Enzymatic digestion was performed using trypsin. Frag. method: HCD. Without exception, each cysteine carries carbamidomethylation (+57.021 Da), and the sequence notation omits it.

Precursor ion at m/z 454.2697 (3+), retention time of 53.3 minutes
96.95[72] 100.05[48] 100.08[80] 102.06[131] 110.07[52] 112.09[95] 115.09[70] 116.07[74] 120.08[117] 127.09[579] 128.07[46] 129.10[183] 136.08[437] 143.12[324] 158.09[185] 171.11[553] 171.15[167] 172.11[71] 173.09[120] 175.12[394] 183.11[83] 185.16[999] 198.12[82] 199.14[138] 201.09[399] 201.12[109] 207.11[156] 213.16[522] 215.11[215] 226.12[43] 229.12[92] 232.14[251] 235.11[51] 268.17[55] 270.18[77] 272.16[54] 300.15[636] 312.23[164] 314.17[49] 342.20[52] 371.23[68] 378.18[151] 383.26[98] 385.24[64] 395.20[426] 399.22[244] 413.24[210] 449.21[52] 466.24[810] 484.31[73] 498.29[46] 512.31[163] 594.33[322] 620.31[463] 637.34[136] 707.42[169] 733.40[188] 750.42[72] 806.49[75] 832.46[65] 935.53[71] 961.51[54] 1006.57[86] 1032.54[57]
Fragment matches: y1 = 175.12, y2 = 232.14, y3 = 395.20, y4 = 466.24, y5 = 637.34, y6 = 750.42, b2 = 213.16, b3 = 312.23, b4 = 383.26, b5 = 512.31, y1-NH3 = 158.09, y2-NH3 = 215.11, y3-NH3 = 378.18, y4-NH3 = 449.21, y5-NH3 = 620.31, y6-NH3 = 733.40, y7-NH3 = 832.46, y8-NH3 = 961.51, y9-NH3 = 1032.54, a2 = 185.16, a5 = 484.31, int. VA-CO = 143.12, int. VA = 171.11, int. VV-CO = 171.15, int. AE-CO = 173.09, int. VV = 199.14, int. AE = 201.09, int. EV-CO = 201.12, int. AY-CO = 207.11, int. EV = 229.12, int. AY = 235.11, int. VVA = 270.18, int. VAE = 300.15, int. EVI = 342.20, int. VVAE = 399.22, int. AEVI = 413.24, imm E = 102.06, imm R-NH3 = 112.09, imm Y = 136.08
Match: IVVAEVIK[+43.0058]AYGR [0.90]
PTMs: carbamylation on K8
Precursor error: -0.1 ppm
Bonds covered: 10 of 11
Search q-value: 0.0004
Precursor neutral mass: 1359.787 Da
Order not shown by the fragments: I1-V2